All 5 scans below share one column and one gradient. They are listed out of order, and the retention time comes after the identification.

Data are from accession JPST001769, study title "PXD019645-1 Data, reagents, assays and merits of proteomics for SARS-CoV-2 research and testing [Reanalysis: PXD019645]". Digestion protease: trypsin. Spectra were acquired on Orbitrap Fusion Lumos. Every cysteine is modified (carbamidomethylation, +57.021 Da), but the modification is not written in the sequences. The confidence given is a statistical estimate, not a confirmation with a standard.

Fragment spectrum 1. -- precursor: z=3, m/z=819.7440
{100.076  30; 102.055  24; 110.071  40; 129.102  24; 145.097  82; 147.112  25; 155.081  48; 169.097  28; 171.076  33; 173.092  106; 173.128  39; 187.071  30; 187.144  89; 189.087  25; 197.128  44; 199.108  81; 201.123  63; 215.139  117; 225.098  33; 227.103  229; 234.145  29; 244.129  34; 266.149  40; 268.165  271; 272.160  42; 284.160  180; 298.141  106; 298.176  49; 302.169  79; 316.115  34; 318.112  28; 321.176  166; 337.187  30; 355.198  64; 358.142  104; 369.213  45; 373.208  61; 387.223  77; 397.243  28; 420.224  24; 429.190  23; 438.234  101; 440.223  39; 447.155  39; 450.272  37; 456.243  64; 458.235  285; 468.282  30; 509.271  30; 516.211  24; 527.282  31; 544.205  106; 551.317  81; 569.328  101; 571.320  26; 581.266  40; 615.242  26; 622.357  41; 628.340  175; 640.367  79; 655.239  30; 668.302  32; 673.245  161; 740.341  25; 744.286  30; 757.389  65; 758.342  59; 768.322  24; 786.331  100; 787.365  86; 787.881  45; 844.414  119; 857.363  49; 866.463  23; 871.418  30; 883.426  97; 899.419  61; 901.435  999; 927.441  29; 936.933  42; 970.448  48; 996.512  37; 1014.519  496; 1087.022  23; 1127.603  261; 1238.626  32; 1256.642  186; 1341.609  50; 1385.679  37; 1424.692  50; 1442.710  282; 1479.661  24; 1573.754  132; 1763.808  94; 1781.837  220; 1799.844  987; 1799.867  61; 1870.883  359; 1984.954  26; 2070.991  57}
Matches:
* ATLTSLAPEMGEELLGSEGIHSSK [0.99]
Annotated peaks: 147.112 y1, 234.145 y2, 321.176 y3, 458.235 y4, 571.320 y5, 628.340 y6, 757.389 y7, 844.414 y8, 901.435 y9, 1014.519 y10, 1127.603 y11, 1256.642 y12, 1385.679 y13, 1442.710 y14, 1573.754 y15, 1799.844 y17, 1870.883 y18, 2070.991 y20, 173.092 b2, 387.223 b4, 129.102 y1-18, 440.223 y4-18, 883.426 y9-18, 996.512 y10-18, 1238.626 y12-18, 1424.692 y14-18, 1781.837 y17-18, 155.081 b2-18, 268.165 b3-18, 369.213 b4-18, 456.243 b5-18, 569.328 b6-18, 640.367 b7-18, 866.463 b9-18, 145.097 a2, 169.097 int(AP), 171.076 int(TS-18), 173.128 int(SL-28), 187.071 int(GE), 187.144 int(TL-28), 189.087 int(TS), 197.128 int(TL-18), 199.108 int(PE-28), 201.123 int(SL), 215.139 int(TL), 225.098 int(HS), 227.103 int(PE), 272.160 int(SLA), 284.160 int(LTS-18), 298.141 int(APE), 302.169 int(LTS), 316.115 int(GEE), 318.112 int(EMG), 358.142 int(PEM), 373.208 int(TSLA), 447.155 int(EMGE), 544.205 int(PEMGE), 673.245 int(PEMGEE), 102.055 imm(E), 110.071 imm(H)
Recorded at 13.6 min

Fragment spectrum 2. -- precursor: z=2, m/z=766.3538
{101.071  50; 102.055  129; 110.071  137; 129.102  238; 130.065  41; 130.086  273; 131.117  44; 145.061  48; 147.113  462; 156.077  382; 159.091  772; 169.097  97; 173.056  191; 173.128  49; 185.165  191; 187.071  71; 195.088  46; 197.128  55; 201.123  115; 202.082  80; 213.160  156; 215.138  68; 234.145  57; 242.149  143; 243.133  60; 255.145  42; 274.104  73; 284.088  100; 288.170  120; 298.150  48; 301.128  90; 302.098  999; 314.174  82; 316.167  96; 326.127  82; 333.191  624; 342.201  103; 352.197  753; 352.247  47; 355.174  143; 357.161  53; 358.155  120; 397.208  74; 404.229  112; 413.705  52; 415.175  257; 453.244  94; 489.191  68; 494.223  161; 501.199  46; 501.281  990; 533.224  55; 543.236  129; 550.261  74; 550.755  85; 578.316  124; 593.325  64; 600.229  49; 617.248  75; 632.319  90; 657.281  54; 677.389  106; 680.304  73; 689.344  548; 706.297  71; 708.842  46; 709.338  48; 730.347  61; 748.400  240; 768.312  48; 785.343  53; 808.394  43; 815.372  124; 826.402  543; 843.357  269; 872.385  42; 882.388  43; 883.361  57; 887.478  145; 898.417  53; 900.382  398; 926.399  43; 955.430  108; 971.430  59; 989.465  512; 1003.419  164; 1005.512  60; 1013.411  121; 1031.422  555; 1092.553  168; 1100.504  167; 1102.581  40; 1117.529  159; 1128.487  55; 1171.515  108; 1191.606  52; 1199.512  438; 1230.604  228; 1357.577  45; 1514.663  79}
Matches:
* DGELQYHGMPAWK [0.99]
Annotated peaks: 147.113 y1, 333.191 y2, 404.229 y3, 501.281 y4, 632.319 y5, 689.344 y6, 826.402 y7, 413.705 y7^2, 989.465 y8, 1117.529 y9, 1230.604 y10, 708.842 y12^2, 173.056 b2, 302.098 b3, 543.236 b5, 706.297 b6, 843.357 b7, 900.382 b8, 1031.422 b9, 1128.487 b10, 1199.512 b11, 129.102 y1-18, 130.086 y1-17, 316.167 y2-17, 1100.504 y9-17, 550.755 y9-17^2, 284.088 b3-18, 883.361 b8-17, 1013.411 b9-18, 145.061 a2, 274.104 a3, 815.372 a7, 872.385 a8, 1171.515 a11, 169.097 int(PA), 187.071 int(GE), 195.088 int(HG), 215.138 int(EL-28), 242.149 int(LQ), 243.133 int(EL), 301.128 int(YH), 326.127 int(HGM), 355.174 int(PAW), 357.161 int(GMPA), 489.191 int(YHGM), 101.071 imm(Q), 102.055 imm(E), 110.071 imm(H), 159.091 imm(W), 709.338 y12^2 iso1
Recorded at 9.5 min

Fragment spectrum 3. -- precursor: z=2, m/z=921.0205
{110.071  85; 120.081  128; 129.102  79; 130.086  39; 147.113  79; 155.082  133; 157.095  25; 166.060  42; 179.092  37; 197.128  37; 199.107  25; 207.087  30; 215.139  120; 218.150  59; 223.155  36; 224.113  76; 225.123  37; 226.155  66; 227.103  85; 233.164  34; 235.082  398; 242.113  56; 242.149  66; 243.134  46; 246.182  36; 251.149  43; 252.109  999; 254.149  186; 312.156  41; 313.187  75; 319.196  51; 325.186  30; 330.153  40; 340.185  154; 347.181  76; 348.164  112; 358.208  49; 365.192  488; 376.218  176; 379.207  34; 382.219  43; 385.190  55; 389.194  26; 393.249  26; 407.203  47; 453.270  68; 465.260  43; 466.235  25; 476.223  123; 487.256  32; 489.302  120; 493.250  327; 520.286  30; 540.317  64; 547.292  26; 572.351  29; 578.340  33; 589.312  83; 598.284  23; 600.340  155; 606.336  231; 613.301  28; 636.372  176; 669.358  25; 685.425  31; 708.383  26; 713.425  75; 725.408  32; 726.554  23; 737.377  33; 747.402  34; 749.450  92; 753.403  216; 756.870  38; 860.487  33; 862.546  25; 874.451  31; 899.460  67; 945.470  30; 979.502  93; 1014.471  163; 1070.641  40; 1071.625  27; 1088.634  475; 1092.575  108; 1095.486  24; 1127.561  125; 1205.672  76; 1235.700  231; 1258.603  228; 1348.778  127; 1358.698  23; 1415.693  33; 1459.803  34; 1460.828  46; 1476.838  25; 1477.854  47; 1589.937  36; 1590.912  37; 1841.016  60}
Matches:
* NHLQLFPELLFLGTAK [0.99]
Annotated peaks: 147.113 y1, 218.150 y2, 319.196 y3, 376.218 y4, 489.302 y5, 636.372 y6, 749.450 y7, 862.546 y8, 1088.634 y10, 1235.700 y11, 1348.778 y12, 1476.838 y13, 1589.937 y14, 252.109 b2, 365.192 b3, 493.250 b4, 606.336 b5, 753.403 b6, 979.502 b8, 1092.575 b9, 1205.672 b10, 129.102 y1-18, 130.086 y1-17, 358.208 y4-18, 1459.803 y13-17, 235.082 b2-17, 347.181 b3-18, 348.164 b3-17, 476.223 b4-17, 589.312 b5-17, 224.113 a2, 578.340 a5, 725.408 a6, 1841.016 p, 199.107 int(PE-28), 215.139 int(EL-28), 223.155 int(HL-28), 225.123 int(EL-18), 227.103 int(PE), 242.149 int(LQ), 243.134 int(EL), 251.149 int(HL), 340.185 int(PEL), 379.207 int(HLQ), 453.270 int(PELL), 487.256 int(LFPE), 600.340 int(PELLF), 713.425 int(PELLFL), 110.071 imm(H), 120.081 imm(F)
Recorded at 15.9 min

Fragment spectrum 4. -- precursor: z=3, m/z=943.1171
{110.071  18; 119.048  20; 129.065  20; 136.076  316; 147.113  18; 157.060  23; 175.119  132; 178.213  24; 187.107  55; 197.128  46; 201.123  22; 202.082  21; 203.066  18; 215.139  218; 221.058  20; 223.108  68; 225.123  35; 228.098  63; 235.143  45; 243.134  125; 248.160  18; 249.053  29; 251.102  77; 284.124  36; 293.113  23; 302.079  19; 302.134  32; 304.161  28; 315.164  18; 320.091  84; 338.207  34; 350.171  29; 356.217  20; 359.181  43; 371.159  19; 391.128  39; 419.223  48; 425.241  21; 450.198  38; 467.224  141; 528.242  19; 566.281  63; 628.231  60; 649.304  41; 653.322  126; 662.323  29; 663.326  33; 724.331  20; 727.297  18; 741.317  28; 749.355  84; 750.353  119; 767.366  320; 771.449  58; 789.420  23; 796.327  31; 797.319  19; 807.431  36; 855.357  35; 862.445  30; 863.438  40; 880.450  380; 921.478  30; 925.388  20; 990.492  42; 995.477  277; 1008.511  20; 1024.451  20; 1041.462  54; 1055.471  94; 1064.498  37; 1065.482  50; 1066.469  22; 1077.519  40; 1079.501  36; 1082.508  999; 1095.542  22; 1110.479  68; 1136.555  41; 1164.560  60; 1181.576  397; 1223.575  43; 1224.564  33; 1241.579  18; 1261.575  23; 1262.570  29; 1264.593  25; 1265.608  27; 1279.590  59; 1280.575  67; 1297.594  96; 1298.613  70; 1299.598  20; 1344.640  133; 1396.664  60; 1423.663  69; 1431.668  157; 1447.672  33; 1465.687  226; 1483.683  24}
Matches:
* EILSNLHNSSSDVSYVSDINSVYER [0.99]
Annotated peaks: 175.119 y1, 304.161 y2, 467.224 y3, 653.322 y5, 767.366 y6, 880.450 y7, 995.477 y8, 1082.508 y9, 1181.576 y10, 1344.640 y11, 1431.668 y12, 243.134 b2, 356.217 b3, 807.431 b7, 921.478 b8, 1008.511 b9, 1095.542 b10, 1297.594 b12, 649.304 b12^2, 1396.664 b13, 1483.683 b14, 450.198 y3-17, 749.355 y6-18, 862.445 y7-18, 1064.498 y9-18, 1065.482 y9-17, 225.123 b2-18, 338.207 b3-18, 425.241 b4-18, 789.420 b7-18, 990.492 b9-18, 1077.519 b10-18, 1164.560 b11-18, 1279.590 b12-18, 1280.575 b12-17, 1465.687 b14-18, 215.139 a2, 187.107 int(VS), 201.123 int(LS), 202.082 int(SN), 203.066 int(SD), 223.108 int(SY-28), 251.102 int(SY), 284.124 int(SDV-18), 293.113 int(YE), 302.134 int(SDV), 315.164 int(LSN), 350.171 int(VSY), 110.071 imm(H), 136.076 imm(Y)
Recorded at 11.9 min

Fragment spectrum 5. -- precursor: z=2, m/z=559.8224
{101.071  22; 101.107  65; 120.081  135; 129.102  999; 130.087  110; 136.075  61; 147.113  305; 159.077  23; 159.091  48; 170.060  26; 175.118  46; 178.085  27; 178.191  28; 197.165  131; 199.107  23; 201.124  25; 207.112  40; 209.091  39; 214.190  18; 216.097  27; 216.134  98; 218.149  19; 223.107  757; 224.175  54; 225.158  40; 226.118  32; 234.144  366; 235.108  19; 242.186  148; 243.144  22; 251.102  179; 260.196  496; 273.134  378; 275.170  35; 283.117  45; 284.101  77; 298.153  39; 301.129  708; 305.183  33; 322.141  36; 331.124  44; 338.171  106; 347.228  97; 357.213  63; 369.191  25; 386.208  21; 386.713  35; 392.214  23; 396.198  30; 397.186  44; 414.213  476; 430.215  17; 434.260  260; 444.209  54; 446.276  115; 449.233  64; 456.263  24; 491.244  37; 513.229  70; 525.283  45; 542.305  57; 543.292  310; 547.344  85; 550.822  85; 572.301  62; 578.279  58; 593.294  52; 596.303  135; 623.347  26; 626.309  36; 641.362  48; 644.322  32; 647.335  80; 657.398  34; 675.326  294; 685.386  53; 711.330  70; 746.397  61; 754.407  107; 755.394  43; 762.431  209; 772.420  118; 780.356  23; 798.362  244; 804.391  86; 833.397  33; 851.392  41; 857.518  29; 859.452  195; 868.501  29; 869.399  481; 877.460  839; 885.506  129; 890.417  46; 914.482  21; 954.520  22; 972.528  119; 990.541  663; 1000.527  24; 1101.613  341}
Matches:
* KLDSQISLSK [0.99]
Annotated peaks: 147.113 y1, 234.144 y2, 347.228 y3, 434.260 y4, 547.344 y5, 762.431 y7, 877.460 y8, 990.541 y9, 242.186 b2, 357.213 b3, 572.301 b5, 685.386 b6, 772.420 b7, 386.713 b7^2, 885.506 b8, 972.528 b9, 129.102 y1-18, 130.087 y1-17, 216.134 y2-18, 657.398 y6-18, 859.452 y8-18, 224.175 b2-18, 225.158 b2-17, 754.407 b7-18, 755.394 b7-17, 954.520 b9-18, 101.107 a1, 214.190 a2, 550.822 p-18^2, 331.124 int(DSQ), 444.209 int(LDSQ), 101.071 imm(Q)
Recorded at 5.7 min